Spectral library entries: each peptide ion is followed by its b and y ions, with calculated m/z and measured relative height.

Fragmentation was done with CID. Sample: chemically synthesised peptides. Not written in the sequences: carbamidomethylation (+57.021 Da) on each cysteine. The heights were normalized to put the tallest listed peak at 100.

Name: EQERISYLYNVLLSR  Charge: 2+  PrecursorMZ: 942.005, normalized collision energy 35
262.151 : 0.06 <y2>, 375.235 : 2.29 <y3>, 453.719 : 0.94 <b7^2+>, 488.319 : 5.16 <y4>, 489.293 : 1.56 <y8^2+>
510.261 : 1.25 <b8^2+>, 543.252 : 7.64 <b4>, 570.824 : 0.84 <y9^2+>, 587.388 : 3.45 <y5>, 591.793 : 2.03 <b9^2+>
614.340 : 0.82 <y10^2+>, 648.815 : 2.36 <b10^2+>, 656.336 : 3.22 <b5>, 698.349 : 10.28 <b11^2+>, 701.430 : 7.90 <y6>
743.368 : 2.16 <b6>, 748.933 : 67.48 <y12^2+>, 754.891 : 1.05 <b12^2+>, 811.433 : 2.32 <b13^2+>, 813.454 : 7.43 <y13^2+>
854.949 : 2.87 <b14^2+>, 864.494 : 17.80 <y7>, 877.483 : 100.00 <y14^2+>, 906.432 : 11.05 <b7>, 977.578 : 15.89 <y8>
1019.516 : 8.04 <b8>, 1140.641 : 14.12 <y9>, 1182.579 : 7.95 <b9>, 1227.673 : 37.35 <y10>, 1296.622 : 5.64 <b10>
1340.757 : 22.17 <y11>, 1395.690 : 8.78 <b11>, 1508.774 : 8.16 <b12>, 1621.858 : 3.69 <b13>, 1708.891 : 7.54 <b14>

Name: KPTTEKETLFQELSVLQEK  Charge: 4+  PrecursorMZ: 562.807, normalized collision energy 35
164.105 : 0.13 <b3^2+>, 226.155 : 1.13 <b2>, 229.134 : 1.16 <b6^3+>, 259.153 : 1.39 <y4^2+>, 272.148 : 0.77 <b7^3+>
276.155 : 3.63 <y2>, 279.150 : 1.10 <b5^2+>, 308.687 : 4.71 <y5^2+>, 327.203 : 2.23 <b3>, 343.198 : 1.45 <b6^2+>
343.526 : 1.45 <b9^3+>, 352.203 : 6.16 <y6^2+>, 392.548 : 2.20 <b10^3+>, 404.214 : 13.64 <y3>, 408.745 : 6.15 <y7^2+>
428.250 : 4.99 <b4>, 435.235 : 11.44 <b11^3+>, 458.243 : 5.39 <b8^2+>, 473.266 : 6.26 <y8^2+>, 478.249 : 33.47 <b12^3+>
514.785 : 12.37 <b9^2+>, 515.943 : 26.51 <b13^3+>, 517.298 : 43.41 <y4>, 537.295 : 6.62 <y9^2+>, 557.293 : 9.36 <b5>
564.645 : 0.07 <y14^3+>, 577.977 : 5.46 <b15^3+>, 588.319 : 16.69 <b10^2+>, 615.672 : 8.10 <b16^3+>, 616.366 : 29.05 <y5>
641.342 : 3.74 <y16^3+>, 652.348 : 12.66 <b11^2+>, 658.358 : 7.62 <b17^3+>, 667.372 : 6.84 <y11^2+>, 675.025 : 12.63 <y17^3+>
685.388 : 6.78 <b6>, 701.372 : 10.25 <b18^3+>, 703.398 : 58.84 <y6>, 707.376 : 7.38 <y18^3+>, 716.870 : 100.00 <b12^2+>
717.896 : 24.78 <y12^2+>, 773.412 : 18.81 <b13^2+>, 814.430 : 1.93 <b7>, 816.483 : 18.05 <y7>, 816.928 : 18.05 <b14^2+>
846.464 : 0.76 <y14^2+>, 910.986 : 0.82 <y15^2+>, 915.478 : 1.26 <b8>, 923.004 : 3.18 <b16^2+>, 945.525 : 3.57 <y8>
961.509 : 1.17 <y16^2+>, 987.033 : 0.69 <b17^2+>, 1028.562 : 0.49 <b9>, 1073.584 : 0.25 <y9>

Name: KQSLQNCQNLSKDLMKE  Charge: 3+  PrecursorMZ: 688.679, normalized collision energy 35
229.142 : 0.73 <b4^2+>, 257.161 : 2.87 <b2>, 276.155 : 12.56 <y2>, 293.171 : 1.11 <b5^2+>, 318.157 : 0.30 <y5^2+>
344.193 : 1.53 <b3>, 350.193 : 1.50 <b6^2+>, 382.205 : 0.97 <y6^2+>, 407.196 : 6.33 <y3>, 425.721 : 2.96 <y7^2+>
430.208 : 2.76 <b7^2+>, 457.277 : 5.27 <b4>, 482.263 : 3.54 <y8^2+>, 494.237 : 2.29 <b8^2+>, 520.280 : 15.03 <y4>
539.284 : 3.97 <y9^2+>, 551.259 : 8.17 <b9^2+>, 585.336 : 10.30 <b5>, 603.313 : 4.10 <y10^2+>, 607.801 : 8.34 <b10^2+>
635.307 : 12.40 <y5>, 651.317 : 7.67 <b11^2+>, 683.329 : 0.26 <y11^2+>, 699.378 : 5.25 <b6>, 715.364 : 1.57 <b12^2+>
740.350 : 10.36 <y12^2+>, 763.402 : 9.73 <y6>, 772.878 : 36.38 <b13^2+>, 804.379 : 8.86 <y13^2+>, 829.420 : 24.23 <b14^2+>
850.434 : 25.27 <y7>, 859.409 : 5.41 <b7>, 860.921 : 9.99 <y14^2+>, 894.940 : 100.00 <b15^2+>, 904.438 : 67.09 <y15^2+>
958.988 : 21.85 <b16^2+>, 963.518 : 7.98 <y8>, 968.467 : 75.10 <y16^2+>, 987.468 : 5.09 <b8>, 1077.561 : 7.39 <y9>
1101.511 : 6.10 <b9>, 1205.620 : 1.94 <y10>, 1214.595 : 6.25 <b10>, 1301.627 : 4.29 <b11>, 1365.650 : 0.57 <y11>
1429.722 : 0.16 <b12>, 1479.693 : 0.43 <y12>, 1544.749 : 0.26 <b13>, 1657.833 : 0.03 <b14>, 1788.873 : 0.08 <b15>

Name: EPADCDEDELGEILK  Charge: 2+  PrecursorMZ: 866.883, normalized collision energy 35
260.197 : 8.46 <y2>, 298.140 : 0.24 <b3>, 373.281 : 30.59 <y3>, 413.167 : 5.71 <b4>, 502.324 : 17.63 <y4>
523.274 : 0.26 <y9^2+>, 559.345 : 100.00 <y5>, 573.197 : 1.95 <b5>, 580.788 : 0.15 <y10^2+>, 660.803 : 10.53 <y11^2+>
672.429 : 49.78 <y6>, 688.224 : 1.88 <b6>, 718.316 : 27.54 <y12^2+>, 753.835 : 25.81 <y13^2+>, 801.472 : 30.49 <y7>
802.361 : 13.99 <y14^2+>, 817.267 : 4.56 <b7>, 916.499 : 61.08 <y8>, 932.294 : 2.62 <b8>, 1045.541 : 41.97 <y9>
1061.336 : 4.05 <b9>, 1160.568 : 67.77 <y10>, 1174.421 : 4.13 <b10>, 1231.442 : 1.22 <b11>, 1320.599 : 33.59 <y11>
1360.484 : 5.57 <b12>, 1435.626 : 7.92 <y12>, 1473.569 : 3.13 <b13>, 1506.663 : 3.48 <y13>, 1586.653 : 2.65 <b14>
1603.716 : 0.16 <y14>

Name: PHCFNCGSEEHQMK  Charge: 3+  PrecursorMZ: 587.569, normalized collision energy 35
198.078 : 0.30 <b3^2+>, 203.610 : 0.06 <y3^2+>, 235.119 : 21.08 <b2>, 271.613 : 0.23 <b4^2+>, 272.139 : 2.79 <y4^2+>
278.153 : 2.13 <y2>, 328.634 : 4.00 <b5^2+>, 395.150 : 4.51 <b3>, 401.182 : 3.20 <y6^2+>, 406.212 : 4.88 <y3>
408.649 : 2.33 <b6^2+>, 437.160 : 1.55 <b7^2+>, 444.698 : 4.82 <y7^2+>, 473.208 : 6.15 <y8^2+>, 480.676 : 2.45 <b8^2+>
542.218 : 5.33 <b4>, 543.271 : 13.53 <y4>, 545.197 : 8.18 <b9^2+>, 553.224 : 10.08 <y9^2+>, 609.719 : 2.02 <b10^2+>
610.245 : 4.77 <y10^2+>, 656.261 : 5.72 <b5>, 672.313 : 8.80 <y5>, 678.248 : 8.20 <b11^2+>, 683.779 : 16.42 <y11^2+>
742.278 : 12.48 <b12^2+>, 763.795 : 100.00 <y12^2+>, 801.356 : 9.88 <y6>, 807.798 : 18.57 <b13^2+>, 816.292 : 7.92 <b6>
832.324 : 16.71 <y13^2+>, 873.313 : 4.92 <b7>, 888.388 : 6.57 <y7>, 945.409 : 7.56 <y8>, 960.345 : 1.46 <b8>
1089.388 : 1.91 <b9>, 1105.440 : 2.03 <y9>, 1218.430 : 1.71 <b10>, 1219.483 : 2.41 <y10>, 1355.489 : 0.11 <b11>
1366.551 : 0.17 <y11>

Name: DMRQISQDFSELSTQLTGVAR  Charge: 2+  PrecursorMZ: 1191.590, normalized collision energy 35
345.224 : 0.05 <y3>, 402.246 : 0.40 <y4>, 403.176 : 0.71 <b3>, 503.294 : 0.67 <y5>, 523.304 : 0.05 <y10^2+>
531.234 : 0.40 <b4>, 616.378 : 1.24 <y6>, 631.341 : 0.07 <y12^2+>, 644.318 : 0.62 <b5>, 669.293 : 0.16 <b11^2+>
731.350 : 0.38 <b6>, 744.436 : 1.16 <y7>, 762.389 : 0.60 <y14^2+>, 769.351 : 0.11 <b13^2+>, 826.418 : 0.20 <y15^2+>
845.484 : 1.30 <y8>, 859.409 : 9.77 <b7>, 883.904 : 0.11 <b15^2+>, 926.476 : 0.21 <y17^2+>, 932.516 : 2.70 <y9>
940.446 : 0.28 <b16^2+>, 974.436 : 20.13 <b8>, 990.505 : 0.20 <y18^2+>, 1019.481 : 0.20 <b18^2+>, 1045.600 : 6.16 <y10>
1068.556 : 2.25 <y19^2+>, 1069.015 : 2.25 <b19^2+>, 1104.534 : 0.38 <b20^2+>, 1121.504 : 1.27 <b9>, 1134.076 : 100.00 <y20^2+>
1174.643 : 1.98 <y11>

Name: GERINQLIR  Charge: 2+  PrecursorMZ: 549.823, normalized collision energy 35
175.119 : 22.92 <y1>, 187.071 : 4.61 <b2>, 265.176 : 0.20 <y4^2+>, 288.203 : 6.61 <y2>, 322.198 : 0.49 <y5^2+>
343.172 : 11.70 <b3>, 349.683 : 2.90 <b6^2+>, 378.740 : 0.55 <y6^2+>, 401.287 : 7.44 <y3>, 406.225 : 5.21 <b7^2+>
456.257 : 3.15 <b4>, 456.791 : 100.00 <y7^2+>, 521.312 : 3.77 <y8^2+>, 529.346 : 10.22 <y4>, 570.299 : 4.87 <b5>
643.389 : 29.32 <y5>, 698.358 : 12.70 <b6>, 756.473 : 42.92 <y6>, 811.442 : 30.93 <b7>, 912.574 : 0.08 <y7>
924.526 : 59.86 <b8>

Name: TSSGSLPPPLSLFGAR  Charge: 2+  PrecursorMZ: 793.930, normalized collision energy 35
246.156 : 0.04 <y2>, 303.178 : 0.36 <y3>, 333.140 : 0.10 <b4>, 420.173 : 0.26 <b5>, 430.753 : 0.20 <y8^2+>
450.246 : 0.78 <y4>, 479.279 : 6.66 <y9^2+>, 527.806 : 8.28 <y10^2+>, 533.257 : 11.73 <b6>, 563.330 : 0.54 <y5>
584.348 : 1.43 <y11^2+>, 630.309 : 0.90 <b7>, 650.362 : 0.79 <y6>, 656.375 : 0.39 <y13^2+>, 699.891 : 1.72 <y14^2+>
727.362 : 0.15 <b8>, 743.407 : 0.07 <y15^2+>, 763.446 : 0.28 <y7>, 860.499 : 0.91 <y8>, 937.499 : 0.60 <b10>
957.552 : 4.57 <y9>, 1024.531 : 0.35 <b11>, 1054.604 : 100.00 <y10>, 1137.615 : 0.53 <b12>, 1167.688 : 2.82 <y11>
1254.720 : 0.54 <y12>, 1284.683 : 0.56 <b13>, 1311.742 : 0.28 <y13>, 1341.705 : 0.01 <b14>, 1398.774 : 0.03 <y14>
1412.742 : 0.49 <b15>

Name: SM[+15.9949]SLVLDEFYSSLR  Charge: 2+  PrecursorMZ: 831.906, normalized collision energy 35
235.075 : 1.22 <b2>, 288.203 : 2.61 <y2>, 322.107 : 3.68 <b3>, 375.235 : 9.95 <y3>, 435.191 : 7.22 <b4>
451.224 : 0.21 <y7^2+>, 462.267 : 27.86 <y4>, 508.738 : 0.10 <y8^2+>, 534.259 : 15.30 <b5>, 565.280 : 1.92 <y9^2+>
614.814 : 0.42 <y10^2+>, 625.330 : 26.42 <y5>, 647.343 : 11.71 <b6>, 671.356 : 0.13 <y11^2+>, 714.872 : 1.38 <y12^2+>
762.370 : 8.98 <b7>, 772.399 : 23.24 <y6>, 788.390 : 0.79 <y13^2+>, 891.413 : 6.76 <b8>, 901.441 : 22.11 <y7>
1016.468 : 66.80 <y8>, 1038.481 : 7.77 <b9>, 1129.552 : 100.00 <y9>, 1201.545 : 11.98 <b10>, 1228.621 : 46.61 <y10>
1288.577 : 5.96 <b11>, 1341.705 : 6.20 <y11>, 1375.609 : 1.37 <b12>, 1428.737 : 18.27 <y12>, 1488.693 : 1.66 <b13>

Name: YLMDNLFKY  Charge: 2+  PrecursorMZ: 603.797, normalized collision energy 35
182.081 : 4.96 <y1>, 277.155 : 26.93 <b2>, 310.176 : 19.02 <y2>, 408.195 : 2.33 <b3>, 457.245 : 14.43 <y3>
465.723 : 3.56 <y7^2+>, 513.260 : 3.52 <b8^2+>, 522.265 : 1.33 <y8^2+>, 523.222 : 4.37 <b4>, 570.329 : 3.41 <y4>
637.265 : 1.54 <b5>, 684.372 : 7.23 <y5>, 750.349 : 9.21 <b6>, 799.398 : 21.17 <y6>, 897.417 : 22.62 <b7>
930.439 : 100.00 <y7>, 1025.512 : 27.10 <b8>, 1043.523 : 3.99 <y8>

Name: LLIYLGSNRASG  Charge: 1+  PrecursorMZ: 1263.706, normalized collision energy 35
390.210 : 14.55 <y4>, 503.323 : 12.23 <b4>, 504.252 : 3.58 <y5>, 591.284 : 6.11 <y6>, 616.407 : 8.18 <b5>
648.306 : 11.45 <y7>, 673.428 : 3.23 <b6>, 760.460 : 3.30 <b7>, 761.390 : 16.11 <y8>, 874.503 : 2.48 <b8>
924.453 : 14.86 <y9>, 1030.604 : 100.00 <b9>, 1037.537 : 13.12 <y10>, 1101.641 : 17.29 <b10>, 1150.621 : 1.06 <y11>
1188.674 : 30.35 <b11>

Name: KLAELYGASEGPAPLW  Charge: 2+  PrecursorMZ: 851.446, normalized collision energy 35
242.186 : 0.17 <b2>, 313.223 : 1.37 <b3>, 318.181 : 2.77 <y2>, 415.234 : 59.23 <y3>, 442.266 : 5.22 <b4>
467.256 : 0.34 <b9^2+>, 486.271 : 2.28 <y4>, 531.777 : 0.31 <b10^2+>, 555.350 : 14.95 <b5>, 560.288 : 0.40 <b11^2+>
583.324 : 8.83 <y5>, 608.814 : 0.89 <b12^2+>, 640.345 : 27.12 <y6>, 644.333 : 2.86 <b13^2+>, 692.859 : 13.11 <b14^2+>
718.413 : 35.30 <b6>, 749.401 : 37.89 <b15^2+>, 769.388 : 10.33 <y7>, 775.435 : 6.33 <b7>, 846.472 : 0.74 <b8>
856.420 : 0.75 <y8>, 927.457 : 3.81 <y9>, 933.504 : 12.01 <b9>, 984.479 : 26.83 <y10>, 1062.547 : 28.08 <b10>
1119.568 : 12.61 <b11>, 1147.542 : 17.27 <y11>, 1216.621 : 1.41 <b12>, 1260.626 : 7.09 <y12>, 1287.658 : 100.00 <b13>
1384.711 : 0.83 <b14>, 1389.668 : 3.03 <y13>, 1460.706 : 2.37 <y14>, 1497.795 : 3.08 <b15>, 1573.790 : 0.06 <y15>

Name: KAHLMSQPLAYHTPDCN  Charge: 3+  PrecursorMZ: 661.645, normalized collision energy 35
200.139 : 0.25 <b2>, 291.165 : 0.28 <b5^2+>, 293.091 : 6.08 <y2>, 337.198 : 1.22 <b3>, 372.142 : 1.58 <y6^2+>
398.710 : 15.23 <b7^2+>, 408.118 : 2.97 <y3>, 447.237 : 15.19 <b8^2+>, 450.282 : 2.75 <b4>, 453.674 : 1.15 <y7^2+>
503.779 : 36.74 <b9^2+>, 505.171 : 12.83 <y4>, 539.297 : 55.71 <b10^2+>, 545.735 : 2.30 <y9^2+>, 581.323 : 6.43 <b5>
594.261 : 49.73 <y10^2+>, 606.219 : 8.76 <y5>, 620.829 : 16.86 <b11^2+>, 658.290 : 0.06 <y11^2+>, 668.355 : 2.24 <b6>
689.358 : 9.33 <b12^2+>, 701.806 : 5.03 <y12^2+>, 739.882 : 25.34 <b13^2+>, 743.278 : 6.43 <y6>, 767.327 : 4.17 <y13^2+>
788.409 : 3.96 <b14^2+>, 796.413 : 32.54 <b7>, 823.869 : 2.03 <y14^2+>, 845.922 : 38.96 <b15^2+>, 892.398 : 2.63 <y15^2+>
893.466 : 1.04 <b8>, 906.341 : 23.77 <y7>, 925.937 : 100.00 <b16^2+>, 927.917 : 5.50 <y16^2+>, 977.378 : 31.25 <y8>
1006.550 : 1.94 <b9>, 1077.587 : 1.52 <b10>, 1090.462 : 2.00 <y9>, 1187.515 : 7.11 <y10>, 1240.651 : 0.36 <b11>
1377.710 : 0.16 <b12>, 1402.606 : 0.06 <y12>

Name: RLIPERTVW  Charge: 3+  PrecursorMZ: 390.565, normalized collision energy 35
192.142 : 0.45 <b3^2+>, 205.097 : 22.90 <y1>, 240.668 : 0.81 <b4^2+>, 270.192 : 2.57 <b2>, 281.161 : 0.14 <y4^2+>
304.166 : 0.75 <y2>, 305.190 : 1.76 <b5^2+>, 383.240 : 22.05 <b6^2+>, 383.277 : 22.05 <b3>, 394.208 : 0.05 <y6^2+>
405.213 : 0.72 <y3>, 433.764 : 2.54 <b7^2+>, 450.751 : 0.89 <y7^2+>, 480.329 : 0.12 <b4>, 483.298 : 100.00 <b8^2+>
507.293 : 0.18 <y8^2+>, 561.314 : 2.88 <y4>, 609.372 : 0.19 <b5>, 690.357 : 1.56 <y5>, 787.410 : 2.20 <y6>
900.494 : 0.01 <y7>